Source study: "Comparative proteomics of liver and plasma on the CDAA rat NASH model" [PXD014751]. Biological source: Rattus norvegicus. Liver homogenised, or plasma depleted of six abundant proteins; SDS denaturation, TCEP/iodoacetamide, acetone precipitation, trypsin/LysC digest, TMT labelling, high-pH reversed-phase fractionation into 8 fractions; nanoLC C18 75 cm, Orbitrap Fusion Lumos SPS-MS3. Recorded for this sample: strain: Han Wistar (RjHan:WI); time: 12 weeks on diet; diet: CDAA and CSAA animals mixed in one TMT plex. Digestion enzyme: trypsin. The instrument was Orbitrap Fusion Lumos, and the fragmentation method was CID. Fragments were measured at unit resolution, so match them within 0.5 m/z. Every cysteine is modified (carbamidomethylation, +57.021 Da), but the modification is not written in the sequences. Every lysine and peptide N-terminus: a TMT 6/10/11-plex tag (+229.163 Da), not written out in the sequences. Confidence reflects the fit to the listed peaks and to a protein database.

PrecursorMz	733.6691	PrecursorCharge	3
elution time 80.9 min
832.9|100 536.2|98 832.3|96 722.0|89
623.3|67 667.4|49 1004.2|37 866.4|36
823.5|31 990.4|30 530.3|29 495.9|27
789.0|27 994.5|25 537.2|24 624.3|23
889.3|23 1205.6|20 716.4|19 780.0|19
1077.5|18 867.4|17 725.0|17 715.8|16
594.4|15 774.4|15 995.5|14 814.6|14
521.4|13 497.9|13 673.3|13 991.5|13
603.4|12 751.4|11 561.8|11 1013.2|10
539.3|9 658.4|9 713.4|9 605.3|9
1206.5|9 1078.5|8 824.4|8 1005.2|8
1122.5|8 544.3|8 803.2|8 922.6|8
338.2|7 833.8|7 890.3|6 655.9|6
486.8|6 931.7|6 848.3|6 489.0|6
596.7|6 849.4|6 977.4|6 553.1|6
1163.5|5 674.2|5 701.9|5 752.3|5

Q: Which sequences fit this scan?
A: DAQETDTSQQDQSPTYR
Posterior probability: 0.99
Competing matches: none

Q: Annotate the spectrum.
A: y2 (338.2), y4 (536.2), y5 (623.3), y6 (751.4), y7 (866.4), y8 (994.5), y8++ (497.9), y9 (1122.5), y9++ (561.8), y11++ (655.9), y12++ (713.4), b3 (544.3), b4 (673.3), b5 (774.4), b6 (889.3), b7 (990.4), b7++ (495.9), b8 (1077.5), b8++ (539.3), b9 (1205.6), b9++ (603.4), b10++ (667.4), b11++ (725.0), b12++ (789.0), b13++ (832.3), b15++ (931.7), b16++ (1013.2), y7-H2O (848.3), y8-NH3 (977.4), b8-H2O++ (530.3), b9-H2O++ (594.4), b10-H2O++ (658.4), b11-H2O++ (715.8), b12-H2O++ (780.0), b13-H2O++ (823.5), b15-H2O++ (922.6), b16-H2O++ (1004.2), y10++ or y5-H2O (605.3), y4 M+1 (537.2), y5 M+1 (624.3), b4 M+1 (674.2), y6 M+1 (752.3), y7 M+1 (867.4), b6 M+1 (890.3), b7 M+1 (991.5), y8 M+1 (995.5), b8 M+1 (1078.5), b9 M+1 (1206.5)

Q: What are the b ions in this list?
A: b3, b4, b5, b6, b7, b8, b9, b10, b11, b12, b13, b15 and b16.

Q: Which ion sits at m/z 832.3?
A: The identity of the m/z 832.3 peak is b13++: the first 13 residues (DAQETDTSQQDQS), charge 2+.

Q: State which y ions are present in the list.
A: y2, y4, y5, y6, y7, y8, y9, y11 and y12.